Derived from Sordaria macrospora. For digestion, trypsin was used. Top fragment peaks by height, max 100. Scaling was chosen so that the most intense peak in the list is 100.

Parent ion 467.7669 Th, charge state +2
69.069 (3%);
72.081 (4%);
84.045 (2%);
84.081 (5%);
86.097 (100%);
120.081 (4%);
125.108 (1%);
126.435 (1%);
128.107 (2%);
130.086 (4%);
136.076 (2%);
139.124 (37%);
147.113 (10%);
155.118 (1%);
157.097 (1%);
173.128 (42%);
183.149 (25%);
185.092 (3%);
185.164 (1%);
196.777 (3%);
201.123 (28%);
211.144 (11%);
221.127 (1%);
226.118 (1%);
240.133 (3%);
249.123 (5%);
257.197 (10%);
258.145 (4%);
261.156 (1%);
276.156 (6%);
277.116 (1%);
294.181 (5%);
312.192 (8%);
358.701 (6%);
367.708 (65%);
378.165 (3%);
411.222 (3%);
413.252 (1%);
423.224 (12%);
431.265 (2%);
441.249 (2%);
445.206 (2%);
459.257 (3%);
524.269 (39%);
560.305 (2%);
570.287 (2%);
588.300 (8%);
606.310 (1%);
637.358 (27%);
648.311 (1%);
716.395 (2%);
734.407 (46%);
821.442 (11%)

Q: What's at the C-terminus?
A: Lysine [K].

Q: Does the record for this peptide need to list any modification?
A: None.

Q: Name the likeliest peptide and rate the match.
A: ISPLTFEK (very high, 99%)

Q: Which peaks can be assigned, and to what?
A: 86.097 (imm. L/I) | 367.708 (y6 2+) | 734.407 (y6) | 173.128 (a2) | 524.269 (y4) | 201.123 (b2) | 637.358 (y5) | 183.149 (PL-CO internal) | 423.224 (y3) | 211.144 (PL internal) | 821.442 (y7) | 147.113 (y1) | 588.300 (PLTFE internal) | 312.192 (PLT internal) | 276.156 (y2) | 358.701 (y6-H2O 2+) | 294.181 (PLT-H2O internal) | 249.123 (TF internal) | 84.081 (imm. K-NH3) | 258.145 (y2-H2O) | 130.086 (y1-NH3) | 120.081 (imm. F) | 411.222 (y7 2+) | 459.257 (p-NH3 2+) | 378.165 (TFE internal) | 185.092 (SP internal) | 716.395 (y6-H2O) | 84.045 (imm. E-H2O) | 221.127 (TF-CO internal) | 157.097 (SP-CO internal) | 277.116 (FE internal)

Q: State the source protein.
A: carbonic anhydrase (cas4, D3UBZ4), residues 317 to 324.

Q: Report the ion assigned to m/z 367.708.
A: Identity of m/z 367.708: y6 2+ - the last 6 residues (PLTFEK), charge 2+.